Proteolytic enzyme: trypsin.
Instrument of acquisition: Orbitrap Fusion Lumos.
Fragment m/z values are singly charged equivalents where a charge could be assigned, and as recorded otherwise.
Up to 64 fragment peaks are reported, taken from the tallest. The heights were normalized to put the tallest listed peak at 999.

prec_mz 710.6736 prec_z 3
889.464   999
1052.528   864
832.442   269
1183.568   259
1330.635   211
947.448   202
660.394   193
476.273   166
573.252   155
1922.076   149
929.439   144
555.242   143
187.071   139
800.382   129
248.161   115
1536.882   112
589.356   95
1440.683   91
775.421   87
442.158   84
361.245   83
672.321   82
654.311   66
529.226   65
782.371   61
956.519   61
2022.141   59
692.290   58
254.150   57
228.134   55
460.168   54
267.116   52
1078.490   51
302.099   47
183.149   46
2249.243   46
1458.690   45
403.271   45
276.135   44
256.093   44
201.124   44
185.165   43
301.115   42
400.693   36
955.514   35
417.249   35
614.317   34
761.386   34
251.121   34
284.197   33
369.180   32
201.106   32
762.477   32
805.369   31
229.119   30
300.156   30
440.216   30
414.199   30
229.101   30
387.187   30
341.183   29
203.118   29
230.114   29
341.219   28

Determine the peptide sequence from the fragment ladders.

Precursor (3+) at m/z 710.6736: neutral mass 2128.999 Da.

y-ion ladder, read starting at the C-terminus, from H2O plus a proton (19.018):
y2 248.161: +229.143 = a gap, perhaps K + T
y3 361.245: +113.084 = L/I
y4 476.273: +115.028 = D
y5 589.356: +113.083 = L/I
y6 660.394: +71.038 = A
y7 775.421: +115.027 = D
y8 832.442: +57.021 = G
y9 889.464: +57.022 = G
y10 1052.528: +163.064 = Y
y11 1183.568: +131.040 = M
y12 1330.635: +147.067 = F
y13 1458.690: +128.055 = Q
Last y ion to MH+: 671.32 = an unread stretch

Beginning at a proton (1.007), read the b ions from the N-terminus:
b? 187.071: +186.064 = a gap, perhaps W, or A + D, or E + G
b? 302.099: +115.028 = D
b? 460.168: +158.069 = a gap, perhaps A + S, or G + T
b? 573.252: +113.084 = L/I
b? 672.321: +99.069 = V
b? 800.382: +128.061 = Q
b? 947.448: +147.066 = F
b? 1078.490: +131.042 = M

From these steps alone: {186.064}D{158.069}LVQFMYGGDALDL{229.143}. L stands for leucine or isoleucine, which have the same mass.

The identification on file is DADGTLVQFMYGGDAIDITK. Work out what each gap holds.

The gap of 186.064 is DA, calculated 186.064.
The gap of 158.069 is GT, calculated 158.069.
The gap of 229.143 is TK, calculated 229.143.
The peptide's calculated mass is 2128.999 Da.

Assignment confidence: 99%
Identified fragments:
248.161  y2
361.245  y3
476.273  y4
589.356  y5
660.394  y6
775.421  y7
832.442  y8
889.464  y9
1052.528  y10
1183.568  y11
1330.635  y12
1458.690  y13
187.071  b2
302.099  b3
460.168  b5
573.252  b6
672.321  b7
800.382  b8
947.448  b9
1078.490  b10
1440.683  y13-H2O
442.158  b5-H2O
555.242  b6-H2O
654.311  b7-H2O
782.371  b8-H2O
929.439  b9-H2O
201.124  internal-ID-CO
228.134  internal-VQ
229.119  internal-ID
276.135  internal-QF
300.156  internal-DAI
301.115  internal-GGDA
341.219  internal-LVQ
387.187  internal-DGTL